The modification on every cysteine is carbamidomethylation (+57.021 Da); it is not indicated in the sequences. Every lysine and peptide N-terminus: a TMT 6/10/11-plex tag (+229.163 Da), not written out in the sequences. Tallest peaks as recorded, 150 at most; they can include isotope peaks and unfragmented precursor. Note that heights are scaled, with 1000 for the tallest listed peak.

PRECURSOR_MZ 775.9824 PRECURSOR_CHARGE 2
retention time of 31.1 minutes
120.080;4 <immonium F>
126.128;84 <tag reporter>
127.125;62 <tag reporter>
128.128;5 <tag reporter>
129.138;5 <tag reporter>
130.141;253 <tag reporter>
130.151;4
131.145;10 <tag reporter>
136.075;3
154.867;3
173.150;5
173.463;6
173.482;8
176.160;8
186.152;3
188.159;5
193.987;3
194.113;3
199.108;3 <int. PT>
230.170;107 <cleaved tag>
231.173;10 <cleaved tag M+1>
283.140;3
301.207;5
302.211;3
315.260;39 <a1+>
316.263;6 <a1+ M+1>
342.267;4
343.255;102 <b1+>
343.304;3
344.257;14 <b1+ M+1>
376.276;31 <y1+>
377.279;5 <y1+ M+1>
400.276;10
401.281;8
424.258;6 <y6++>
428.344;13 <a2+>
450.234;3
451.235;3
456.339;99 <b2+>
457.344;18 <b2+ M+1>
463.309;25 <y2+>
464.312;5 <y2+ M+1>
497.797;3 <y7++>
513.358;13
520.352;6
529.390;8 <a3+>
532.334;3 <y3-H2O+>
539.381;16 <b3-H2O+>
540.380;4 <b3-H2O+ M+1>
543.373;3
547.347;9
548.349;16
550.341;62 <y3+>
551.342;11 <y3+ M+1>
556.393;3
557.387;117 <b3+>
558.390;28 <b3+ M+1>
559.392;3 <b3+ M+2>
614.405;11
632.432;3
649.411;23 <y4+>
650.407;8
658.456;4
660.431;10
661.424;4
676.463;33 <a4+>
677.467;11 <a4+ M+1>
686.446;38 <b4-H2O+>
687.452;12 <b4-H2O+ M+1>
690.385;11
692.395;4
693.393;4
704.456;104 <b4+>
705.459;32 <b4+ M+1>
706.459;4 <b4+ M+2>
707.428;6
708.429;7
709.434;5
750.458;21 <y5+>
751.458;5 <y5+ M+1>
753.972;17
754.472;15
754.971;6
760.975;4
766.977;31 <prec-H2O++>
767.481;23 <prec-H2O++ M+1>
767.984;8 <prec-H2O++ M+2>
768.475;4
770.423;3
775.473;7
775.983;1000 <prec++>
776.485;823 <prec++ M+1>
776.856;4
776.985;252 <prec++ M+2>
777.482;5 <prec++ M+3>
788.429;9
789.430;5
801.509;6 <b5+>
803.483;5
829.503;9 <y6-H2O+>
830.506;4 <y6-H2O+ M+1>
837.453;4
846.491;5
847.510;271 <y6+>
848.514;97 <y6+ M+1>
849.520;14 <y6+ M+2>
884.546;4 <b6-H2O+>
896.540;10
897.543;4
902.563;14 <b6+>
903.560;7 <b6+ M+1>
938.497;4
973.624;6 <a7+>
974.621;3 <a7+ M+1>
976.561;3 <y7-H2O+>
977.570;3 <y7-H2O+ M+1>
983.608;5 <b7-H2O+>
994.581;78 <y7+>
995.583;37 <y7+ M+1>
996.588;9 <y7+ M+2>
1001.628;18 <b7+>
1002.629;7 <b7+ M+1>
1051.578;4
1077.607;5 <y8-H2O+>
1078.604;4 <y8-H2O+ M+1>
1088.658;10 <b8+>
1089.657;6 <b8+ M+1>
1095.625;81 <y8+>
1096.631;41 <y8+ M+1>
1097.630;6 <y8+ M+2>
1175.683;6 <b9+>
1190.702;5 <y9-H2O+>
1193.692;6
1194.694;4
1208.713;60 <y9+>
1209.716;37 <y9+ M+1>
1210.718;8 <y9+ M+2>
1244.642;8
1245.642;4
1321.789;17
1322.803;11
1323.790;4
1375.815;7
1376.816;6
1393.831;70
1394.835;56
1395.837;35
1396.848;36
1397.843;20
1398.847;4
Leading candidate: LLTFPTVSSK
Assignment confidence: 99%
Other contenders: none
Elemental formula: C67[13C]8H125N13[15N]2O19
Intensity explained: 88%
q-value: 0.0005
Protein match: Peptidase M20 dimerisation domain-containing protein (CHLRE_12g508500v5, A8IKB4)
Organism: Chlamydomonas reinhardtii
Neutral mass: 1549.950 Da
Stretches of unproven order: none

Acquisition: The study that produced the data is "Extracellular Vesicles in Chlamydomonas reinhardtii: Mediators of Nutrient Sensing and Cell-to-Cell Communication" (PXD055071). The sample originates from Chlamydomonas reinhardtii. Sample conditions: material: extracellular vesicles from culture medium. The digest was prepared with trypsin. These are HCD spectra acquired on Orbitrap Fusion.